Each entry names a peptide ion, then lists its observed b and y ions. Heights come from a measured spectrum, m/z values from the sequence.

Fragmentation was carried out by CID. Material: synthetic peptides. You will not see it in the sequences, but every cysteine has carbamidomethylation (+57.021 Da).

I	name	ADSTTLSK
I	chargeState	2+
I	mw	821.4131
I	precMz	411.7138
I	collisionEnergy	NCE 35
mass/charge RA annotation
147.113 64 y1
187.071 387 b2
234.145 131 y2
274.103 62 b3
275.166 16 y5 2+
318.682 59 y6 2+
347.229 74 y3
375.151 124 b4
376.195 100 y7 2+
448.277 252 y4
476.199 19 b5
549.324 104 y5
589.283 35 b6
636.356 999 y6
676.315 76 b7
751.383 56 y7
$$$$

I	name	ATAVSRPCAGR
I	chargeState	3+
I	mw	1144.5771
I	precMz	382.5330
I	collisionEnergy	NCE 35
mass/charge RA annotation
152.092 1 y3 2+
173.092 145 b2
175.119 77 y1
232.108 1 y4 2+
232.140 1 y2
244.129 19 b3
293.669 54 b6 2+
303.178 2 y3
342.195 5 b7 2+
343.198 52 b4
402.201 267 y7 2+
430.230 14 b5
451.735 271 y8 2+
463.208 6 y4
486.240 19 b10 2+
487.253 999 y9 2+
537.777 27 y10 2+
560.261 17 y5
586.331 4 b6
716.362 3 y6
$$$$

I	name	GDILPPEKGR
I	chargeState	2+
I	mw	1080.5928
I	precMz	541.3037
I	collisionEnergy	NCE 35
mass/charge RA annotation
173.056 3 b2
175.119 11 y1
232.140 7 y2
286.140 296 b3
293.669 28 y5 2+
342.195 467 y6 2+
360.235 45 y3
398.737 168 y7 2+
399.224 168 b4
454.248 10 b9 2+
455.279 103 y8 2+
489.278 16 y4
496.277 31 b5
512.793 16 y9 2+
586.331 100 y5
593.329 3 b6
683.383 999 y6
722.372 23 b7
796.468 49 y7
850.467 1 b8
907.488 7 b9
909.552 2 y8
$$$$

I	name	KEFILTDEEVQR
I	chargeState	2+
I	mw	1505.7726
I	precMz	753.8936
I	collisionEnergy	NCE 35
mass/charge RA annotation
258.145 101 b2
303.178 29 y2
388.183 97 y6 2+
402.246 68 y3
405.213 999 b3
424.232 67 b7 2+
495.249 59 y8 2+
518.297 759 b4
531.289 80 y4
553.274 69 b9 2+
625.325 174 y10 2+
631.381 765 b5
660.331 141 y5
732.429 621 b6
775.358 205 y6
847.456 139 b7
876.406 413 y7
976.499 161 b8
989.490 340 y8
1102.574 761 y9
1105.541 42 b9
1204.610 88 b10
1249.642 92 y10
1332.668 170 b11
1378.685 80 y11
$$$$